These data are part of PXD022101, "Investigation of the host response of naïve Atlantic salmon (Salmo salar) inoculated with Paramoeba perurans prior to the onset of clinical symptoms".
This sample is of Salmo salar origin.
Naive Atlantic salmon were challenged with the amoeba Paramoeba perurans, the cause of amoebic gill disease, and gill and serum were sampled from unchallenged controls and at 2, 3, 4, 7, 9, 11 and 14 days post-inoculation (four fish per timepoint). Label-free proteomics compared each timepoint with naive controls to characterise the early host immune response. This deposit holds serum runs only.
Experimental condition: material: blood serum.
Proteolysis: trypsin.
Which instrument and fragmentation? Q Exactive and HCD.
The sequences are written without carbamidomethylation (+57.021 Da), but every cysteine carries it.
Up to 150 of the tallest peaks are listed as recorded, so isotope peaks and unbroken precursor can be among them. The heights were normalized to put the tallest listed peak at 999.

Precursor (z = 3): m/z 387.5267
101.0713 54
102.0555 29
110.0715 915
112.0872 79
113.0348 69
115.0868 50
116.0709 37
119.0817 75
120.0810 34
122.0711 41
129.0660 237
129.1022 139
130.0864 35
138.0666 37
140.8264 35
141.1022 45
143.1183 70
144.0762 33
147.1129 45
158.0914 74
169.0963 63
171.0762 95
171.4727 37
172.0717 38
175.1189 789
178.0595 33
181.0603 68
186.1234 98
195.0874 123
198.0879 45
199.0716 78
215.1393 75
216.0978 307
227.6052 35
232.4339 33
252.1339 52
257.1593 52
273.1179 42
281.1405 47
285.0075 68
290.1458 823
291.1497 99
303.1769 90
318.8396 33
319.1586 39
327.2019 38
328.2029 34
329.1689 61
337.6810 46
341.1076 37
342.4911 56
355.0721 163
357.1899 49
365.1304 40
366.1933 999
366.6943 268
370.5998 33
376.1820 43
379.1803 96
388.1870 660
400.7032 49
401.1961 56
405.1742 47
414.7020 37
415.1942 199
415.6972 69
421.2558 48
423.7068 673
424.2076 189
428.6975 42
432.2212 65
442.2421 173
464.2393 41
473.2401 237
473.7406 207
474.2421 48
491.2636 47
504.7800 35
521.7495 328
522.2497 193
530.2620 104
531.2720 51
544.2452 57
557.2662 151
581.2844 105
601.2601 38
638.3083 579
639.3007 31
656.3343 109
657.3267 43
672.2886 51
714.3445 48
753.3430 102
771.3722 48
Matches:
  TNVN(deam)GLRDDR 99%
Mods: deamidation on N4
Molecular formula: C45H77N17O19
Monoisotopic mass: 1159.5582 Da
Precursor mass error: +0.1 ppm
Explained intensity: 52%
Bond coverage: 9 of 9
Order not fixed by the main ion series: none
Fragment ions: 112.09 [imm R-17], 158.09 [y1-17], 175.12 [y1], 198.09 [b2-18], 199.07 [b2-17], 216.10 [b2], 273.12 [y2-17], 281.14 [y4^2], 290.15 [y2], 291.15 [y2+i], 329.17 [y5-17^2], 337.68 [y5^2], 357.19 [y6-18^2], 366.19 [y6^2], 366.69 [y6^2+i], 405.17 [y3], 414.70 [y7-18^2], 415.19 [y7-17^2], 415.70 [y7-17^2+i], 423.71 [y7^2], 424.21 [y7^2+i], 442.24 [internal N(deam)GLR], 464.24 [y8-18^2], 473.24 [y8^2], 473.74 [y8^2+i], 474.24 [y8^2+2i], 521.75 [y9-17^2], 522.25 [y9-17^2+i], 530.26 [y9^2], 544.25 [y4-17], 657.33 [y5-17]